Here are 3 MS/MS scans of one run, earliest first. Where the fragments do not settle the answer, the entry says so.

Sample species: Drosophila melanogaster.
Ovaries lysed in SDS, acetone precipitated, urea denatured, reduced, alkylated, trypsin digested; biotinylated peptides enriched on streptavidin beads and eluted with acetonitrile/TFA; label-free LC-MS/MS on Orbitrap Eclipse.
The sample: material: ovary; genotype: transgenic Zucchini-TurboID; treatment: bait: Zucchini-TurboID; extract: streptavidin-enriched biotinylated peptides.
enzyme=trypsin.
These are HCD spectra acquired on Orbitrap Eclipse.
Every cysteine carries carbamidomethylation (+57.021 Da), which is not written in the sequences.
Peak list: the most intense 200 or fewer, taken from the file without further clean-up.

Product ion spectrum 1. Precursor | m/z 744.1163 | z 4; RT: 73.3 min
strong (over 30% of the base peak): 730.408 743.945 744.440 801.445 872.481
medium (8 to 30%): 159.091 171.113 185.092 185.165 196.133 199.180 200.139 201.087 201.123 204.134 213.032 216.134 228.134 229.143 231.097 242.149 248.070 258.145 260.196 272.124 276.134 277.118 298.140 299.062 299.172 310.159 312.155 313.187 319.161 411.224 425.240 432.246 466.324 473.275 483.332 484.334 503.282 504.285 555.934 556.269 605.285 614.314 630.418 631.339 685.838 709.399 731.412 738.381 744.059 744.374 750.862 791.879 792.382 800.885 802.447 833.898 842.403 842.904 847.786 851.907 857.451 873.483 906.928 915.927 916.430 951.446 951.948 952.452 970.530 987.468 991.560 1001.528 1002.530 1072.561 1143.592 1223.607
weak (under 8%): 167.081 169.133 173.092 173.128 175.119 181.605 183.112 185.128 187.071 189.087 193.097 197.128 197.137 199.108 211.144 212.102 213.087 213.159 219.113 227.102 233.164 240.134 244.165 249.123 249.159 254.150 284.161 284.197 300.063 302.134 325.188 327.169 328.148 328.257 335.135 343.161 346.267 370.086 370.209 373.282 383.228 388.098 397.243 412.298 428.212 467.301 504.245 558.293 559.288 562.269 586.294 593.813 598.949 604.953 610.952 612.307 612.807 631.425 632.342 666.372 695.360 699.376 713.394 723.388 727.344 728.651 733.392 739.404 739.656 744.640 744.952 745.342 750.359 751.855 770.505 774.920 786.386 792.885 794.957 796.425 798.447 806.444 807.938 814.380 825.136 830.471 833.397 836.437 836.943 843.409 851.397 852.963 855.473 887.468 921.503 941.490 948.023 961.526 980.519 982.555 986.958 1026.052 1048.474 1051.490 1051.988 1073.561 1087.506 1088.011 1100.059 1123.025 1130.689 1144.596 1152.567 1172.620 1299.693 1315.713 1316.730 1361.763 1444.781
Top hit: EDGKSKGFGFVAFETTEAAEAAVQALN(deam)GK
Probability: 99%
Runners-up: -
PTMs: deamidation on N27 | Formula: C131H201N33O46 | Protein: Polyadenylate-binding protein (pAbp, P21187) | Location: 218-246
Annotated peaks: 801.45 is y(8), 872.48 is y(9), 730.41 is y(7), 631.34 is y(6), 503.28 is y(5), 951.45 is b(18)++, 204.13 is y(2), 319.16 is y(3), 842.40 is b(16)-H2O++, 1001.53 is y(10), 915.93 is b(17)++, 873.48 is y(9) M+1, 951.95 is b(18)++ M+1, 916.43 is b(17)++ M+1, 614.31 is y(6)-NH3, 1072.56 is y(11), 802.45 is y(8) M+1, 842.90 is b(16)-H2O++ M+1, 432.25 is y(4), 800.89 is b(15)++, 906.93 is b(17)-H2O++, 791.88 is b(15)-H2O++, 792.38 is b(15)-H2O++ M+1, 731.41 is y(7) M+1, 299.17 is int AVQ, 1002.53 is y(10) M+1, 952.45 is b(18)++ M+2, 1143.59 is y(12), 504.29 is y(5) M+1, 750.86 is b(14)++ M+1, 987.47 is b(19)++ M+1, 242.15 is int AAV, 1223.61 is b(12), 313.19 is int QAL, 685.84 is b(13)++, 272.12 is int EAA, 1152.57 is b(11), 1144.60 is y(12) M+1, 302.13 is y(3)-NH3, 986.96 is b(19)++, 1051.99 is b(20)++ M+1, 1051.49 is b(20)++, 1073.56 is y(11) M+1, 750.36 is b(14)++, 843.41 is b(16)-H2O++ M+2, 632.34 is y(6) M+1, 612.81 is b(12)++ M+1, 370.21 is int AAVQ, 428.21 is int QALN(deam), 612.31 is b(12)++, 610.95 is b(17)+++, 343.16 is b(7)-NH3++, 792.89 is b(15)-H2O++ M+2

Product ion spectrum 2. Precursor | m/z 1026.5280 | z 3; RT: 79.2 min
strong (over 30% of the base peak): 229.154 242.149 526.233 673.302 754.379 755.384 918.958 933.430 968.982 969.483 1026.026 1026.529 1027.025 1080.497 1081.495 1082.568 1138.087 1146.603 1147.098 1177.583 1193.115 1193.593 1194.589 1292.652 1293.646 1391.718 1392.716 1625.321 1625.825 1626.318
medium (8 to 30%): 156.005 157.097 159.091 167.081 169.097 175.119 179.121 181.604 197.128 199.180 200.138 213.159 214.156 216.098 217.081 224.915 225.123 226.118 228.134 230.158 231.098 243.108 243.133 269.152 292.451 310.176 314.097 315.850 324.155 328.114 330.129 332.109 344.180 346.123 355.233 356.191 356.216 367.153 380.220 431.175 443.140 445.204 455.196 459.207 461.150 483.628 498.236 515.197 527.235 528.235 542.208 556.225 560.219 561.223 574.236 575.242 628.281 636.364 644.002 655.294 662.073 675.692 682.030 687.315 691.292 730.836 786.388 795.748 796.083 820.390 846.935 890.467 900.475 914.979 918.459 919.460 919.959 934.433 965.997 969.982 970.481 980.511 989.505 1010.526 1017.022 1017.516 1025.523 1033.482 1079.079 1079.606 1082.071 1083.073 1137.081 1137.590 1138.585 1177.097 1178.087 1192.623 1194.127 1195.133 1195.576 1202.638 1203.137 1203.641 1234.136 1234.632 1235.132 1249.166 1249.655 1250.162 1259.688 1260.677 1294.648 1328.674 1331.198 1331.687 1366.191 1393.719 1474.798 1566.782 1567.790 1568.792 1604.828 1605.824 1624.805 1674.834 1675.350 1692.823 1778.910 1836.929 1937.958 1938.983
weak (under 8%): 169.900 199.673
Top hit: VDDTELIQLLTGSSN(deam)VVVLFNKNNCQR
Probability: 60%
Runners-up: VDDTELIQLLTGSSNVVVLFNKNNCQR selected as M+1 - 20%
Annotated peaks (first sequence): 1193.59 is y(9), 1026.53 is parent+++, 1292.65 is y(10), 1080.50 is y(8), 1391.72 is y(11), 1194.59 is y(9) M+1, 1293.65 is y(10) M+1, 1147.10 is y(20)++ M+1, 969.48 is y(17)++, 1392.72 is y(11) M+1, 918.96 is y(16)++, 673.30 is b(6), 1081.50 is y(8) M+1, 1146.60 is y(20)++, 1082.57 is y(19)++, 1138.09 is y(20)-NH3++, 933.43 is y(7), 1393.72 is y(11) M+2, 691.29 is y(5), 355.23 is int LIQ, 1083.07 is y(19)++ M+1, 175.12 is y(1), 655.29 is b(6)-H2O, 1138.59 is y(20)-NH3++ M+1, 1366.19 is y(24)-NH3++, 461.15 is int DDTE, 969.98 is y(17)++ M+1, 934.43 is y(7) M+1, 330.13 is b(3), 560.22 is b(5), 1674.83 is y(14)-H2O, 786.39 is b(7), 1259.69 is y(22)++, 1294.65 is y(10) M+2, 1836.93 is y(16), 919.46 is y(16)++ M+1, 314.10 is int DDT-H2O, 1017.52 is y(18)-H2O++ M+1, 459.21 is int DTEL, 1937.96 is y(17), 561.22 is b(5) M+1, 970.48 is y(17)++ M+2, 846.94 is y(14)++, 332.11 is int DDT, 344.18 is int TEL, 919.96 is y(16)++ M+2, 1017.02 is y(18)-H2O++, 542.21 is b(5)-H2O, 328.11 is int DTE-H2O, 431.18 is b(4), 1692.82 is y(14), 346.12 is int DTE, 356.22 is int ELI

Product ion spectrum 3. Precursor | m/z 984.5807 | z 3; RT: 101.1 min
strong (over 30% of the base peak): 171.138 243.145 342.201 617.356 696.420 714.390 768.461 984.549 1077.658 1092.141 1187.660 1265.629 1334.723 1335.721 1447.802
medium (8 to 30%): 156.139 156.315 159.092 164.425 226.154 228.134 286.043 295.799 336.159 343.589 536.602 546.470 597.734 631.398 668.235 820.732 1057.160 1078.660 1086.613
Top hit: LDIINKAPLVLAELLFTENIIKDVQK selected as M+1
Probability: 90%
Runners-up: -
PTMs: none | Formula: C137H232N32O39 | Protein: Eukaryotic translation initiation factor 5 (eIF5, Q9VXK6) | Location: 293-318
Annotated peaks: 1334.72 is y(11), 768.46 is b(7), 1187.66 is y(10), 1077.66 is b(10), 1447.80 is y(12), 243.15 is int NK, 342.20 is b(3), 1092.14 is y(19)++, 617.36 is y(5), 1335.72 is y(11) M+1, 1086.61 is y(9), 631.40 is b(12)++, 1078.66 is b(10) M+1, 228.13 is int IN